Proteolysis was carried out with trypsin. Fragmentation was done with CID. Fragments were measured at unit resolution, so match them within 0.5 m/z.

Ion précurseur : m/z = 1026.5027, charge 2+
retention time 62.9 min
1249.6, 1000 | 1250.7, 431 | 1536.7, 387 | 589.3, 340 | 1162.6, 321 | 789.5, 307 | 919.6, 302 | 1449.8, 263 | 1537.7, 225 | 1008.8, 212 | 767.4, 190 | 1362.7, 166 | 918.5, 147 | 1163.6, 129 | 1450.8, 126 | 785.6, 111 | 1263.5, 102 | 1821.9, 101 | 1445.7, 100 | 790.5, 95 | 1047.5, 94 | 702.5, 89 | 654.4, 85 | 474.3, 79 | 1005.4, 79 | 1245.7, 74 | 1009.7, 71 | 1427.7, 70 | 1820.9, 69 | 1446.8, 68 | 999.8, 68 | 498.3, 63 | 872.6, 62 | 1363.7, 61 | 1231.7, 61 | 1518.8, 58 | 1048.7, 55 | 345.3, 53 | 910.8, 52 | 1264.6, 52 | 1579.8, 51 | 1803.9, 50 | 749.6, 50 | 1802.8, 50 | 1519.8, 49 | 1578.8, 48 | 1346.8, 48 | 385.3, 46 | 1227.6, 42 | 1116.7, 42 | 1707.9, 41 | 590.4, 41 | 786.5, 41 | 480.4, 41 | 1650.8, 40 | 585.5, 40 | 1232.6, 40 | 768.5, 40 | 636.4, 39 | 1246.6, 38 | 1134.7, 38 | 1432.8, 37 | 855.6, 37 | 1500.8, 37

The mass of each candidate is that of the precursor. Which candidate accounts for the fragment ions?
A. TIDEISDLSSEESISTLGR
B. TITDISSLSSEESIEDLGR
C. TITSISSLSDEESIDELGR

C, that is, TITSISSLSDEESIDELGR. Totals of matched b and y ions: 5 for A, 12 for B and 20 for C.

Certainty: almost certain, 99%
Marked peaks: y3 at 345.3, b4-H2O at 385.3, y4 at 474.3, b5-H2O at 498.3, b6-H2O at 585.5, y5 at 589.3, y5 M+1 at 590.4, y6 at 702.5, b8-H2O at 785.6, y7 at 789.5, y7 M+1 at 790.5, b9-H2O at 872.6, y8 at 918.5, y17++ at 919.6, y9 at 1047.5, y9 M+1 at 1048.7, b11-H2O at 1116.7, b11 at 1134.7, y10 at 1162.6, y10 M+1 at 1163.6, y11-H2O at 1231.7, b12-H2O at 1245.7, b12-H2O M+1 at 1246.6, y11 at 1249.6, y11 M+1 at 1250.7, b12 at 1263.5, b12 M+1 at 1264.6, y12 at 1362.7, y12 M+1 at 1363.7, y13-NH3 at 1432.8, b14-H2O at 1445.7, y13 at 1449.8, y13 M+1 at 1450.8, y14-H2O at 1518.8, y14 at 1536.7, y14 M+1 at 1537.7, b15 at 1578.8, b15 M+1 at 1579.8, b16 at 1707.9, b17-H2O at 1802.8, b17-H2O M+1 at 1803.9